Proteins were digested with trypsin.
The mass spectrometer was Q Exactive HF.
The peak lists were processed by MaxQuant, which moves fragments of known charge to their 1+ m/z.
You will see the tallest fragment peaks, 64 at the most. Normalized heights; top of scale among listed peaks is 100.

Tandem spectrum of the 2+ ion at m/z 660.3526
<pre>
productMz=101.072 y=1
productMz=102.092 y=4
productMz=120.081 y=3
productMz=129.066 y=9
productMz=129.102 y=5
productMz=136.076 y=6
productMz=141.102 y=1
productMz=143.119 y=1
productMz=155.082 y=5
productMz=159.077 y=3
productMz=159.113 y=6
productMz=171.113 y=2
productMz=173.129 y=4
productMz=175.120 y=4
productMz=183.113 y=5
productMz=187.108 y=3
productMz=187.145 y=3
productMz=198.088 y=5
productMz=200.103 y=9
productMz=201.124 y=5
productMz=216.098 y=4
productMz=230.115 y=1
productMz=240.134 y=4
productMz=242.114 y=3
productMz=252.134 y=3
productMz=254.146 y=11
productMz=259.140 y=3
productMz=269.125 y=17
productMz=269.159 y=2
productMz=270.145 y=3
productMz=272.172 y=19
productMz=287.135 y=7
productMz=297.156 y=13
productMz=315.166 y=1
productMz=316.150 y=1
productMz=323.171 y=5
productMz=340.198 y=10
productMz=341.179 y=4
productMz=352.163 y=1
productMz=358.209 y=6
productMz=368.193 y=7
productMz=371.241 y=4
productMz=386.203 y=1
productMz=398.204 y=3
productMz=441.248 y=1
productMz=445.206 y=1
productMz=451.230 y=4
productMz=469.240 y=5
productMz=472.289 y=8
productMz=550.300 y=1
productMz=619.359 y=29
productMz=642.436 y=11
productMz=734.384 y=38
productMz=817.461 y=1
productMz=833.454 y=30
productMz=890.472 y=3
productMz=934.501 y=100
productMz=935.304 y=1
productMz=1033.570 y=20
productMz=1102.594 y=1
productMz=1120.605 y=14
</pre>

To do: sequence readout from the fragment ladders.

The precursor appears at m/z 660.3526 with charge 2+; its neutral mass is 1318.691 Da.

Starting from water plus a proton (19.018), the y series reads from the C-terminus:
y1 175.120: +156.102 = R
y2 272.172: +97.052 = P
y3 371.241: +99.069 = V
y4 472.289: +101.048 = T
y5 619.359: +147.070 = F
y6 734.384: +115.025 = D
y7 833.454: +99.070 = V
y8 934.501: +101.047 = T
y9 1033.570: +99.069 = V
y10 1120.605: +87.035 = S
Step from the last y ion to MH+: 199.09 = possibly A + Q (order not shown)

We read the b series from the N-terminus, starting from a proton (1.007):
b(n) 129.066: +128.059 = possibly Q, or A + G (order not shown)
b(n) 200.103: +71.037 = A
b(n) 287.135: +87.032 = S
b(n) 386.203: +99.068 = V

Putting the steps together: [gap 128.059]ASVTVDFTVPR. This is not a full sequence.

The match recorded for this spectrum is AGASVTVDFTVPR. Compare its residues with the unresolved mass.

AG accounts for the 128.059 gap (calc. 128.059).
Calculated mass 1318.688 Da; observed 1318.691 Da.

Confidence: very high
Peak annotations:
- y1 +R, 175.12
- y2 +P, 272.17
- y3 +V, 371.24
- y4 +T, 472.29
- y5 +F, 619.36
- y6 +D, 734.38
- y7 +V, 833.45
- y8 +T, 934.50
- y9 +V, 1033.57
- y10 +S, 1120.61
- b2 +AG, 129.07
- b3 +A, 200.10
- b4 +S, 287.14
- b5 +V, 386.20
- y10-H2O, 1102.59
- b4-H2O, 269.13
- b5-H2O, 368.19
- b6-H2O, 469.24
- a2, 101.07
- a4, 259.14
- a5, 358.21
- internal-AS, 159.08
- internal-SV-CO, 159.11
- internal-VT-CO, 173.13
- internal-VT-H2O, 183.11
- internal-SV, 187.11
- internal-GAS-H2O, 198.09
- internal-VT, 201.12
- internal-GAS, 216.10
- internal-GASV, 315.17
- internal-TVD, 316.15
- imm F, 120.08